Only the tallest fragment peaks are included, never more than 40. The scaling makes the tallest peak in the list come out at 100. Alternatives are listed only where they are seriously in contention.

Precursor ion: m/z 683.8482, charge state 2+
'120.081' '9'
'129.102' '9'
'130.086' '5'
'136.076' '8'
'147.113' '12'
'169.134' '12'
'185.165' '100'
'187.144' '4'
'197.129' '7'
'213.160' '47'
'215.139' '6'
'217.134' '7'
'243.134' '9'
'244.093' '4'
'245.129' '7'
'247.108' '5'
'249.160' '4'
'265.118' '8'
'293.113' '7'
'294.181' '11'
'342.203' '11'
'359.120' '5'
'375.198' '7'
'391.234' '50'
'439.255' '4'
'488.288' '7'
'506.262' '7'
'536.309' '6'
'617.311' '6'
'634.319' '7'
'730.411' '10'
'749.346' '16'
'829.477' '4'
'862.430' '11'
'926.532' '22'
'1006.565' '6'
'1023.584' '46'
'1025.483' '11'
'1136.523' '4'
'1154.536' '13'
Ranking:
1. VIEYIDQDPFK [confident, 99%]
PTMs: none
Chemical formula: C64H95N13O20
Calculated mass: 1365.6816 Da
Error: +0.2 ppm
Intensity explained: 70%
Bonds covered: 9 of 10
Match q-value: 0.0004
Observed mass: 1365.682 Da
Order not shown by the fragments: V1-I2
Explained peaks:
* 120.081 = Imm-F
* 129.102 = y1-H2O
* 130.086 = y1-NH3
* 136.076 = Imm-Y
* 147.113 = y1
* 185.165 = a2
* 213.160 = b2
* 215.139 = internal-IE-CO
* 217.134 = internal-PF-CO
* 243.134 = internal-IE
* 244.093 = internal-DQ
* 245.129 = internal-PF
* 265.118 = internal-EY-CO
* 293.113 = internal-EY
* 294.181 = y2
* 342.203 = b3
* 359.120 = internal-DQD
* 391.234 = y3
* 506.262 = y4
* 634.319 = y5
* 749.346 = y6
* 862.430 = y7
* 1136.523 = y9-H2O
* 1154.536 = y9

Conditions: Organisms in this study: Spodoptera frugiperda and Trichoplusia ni. Conditions of this sample: strain: Sf21; material: cells; extract: tryptic peptides, high pH reversed-phase prefractionated; method: MaxQuant Andromeda peak list, HCD FTMS. Digestion: trypsin. Fragment peaks have been charge-reduced to 1+ wherever their charge could be determined.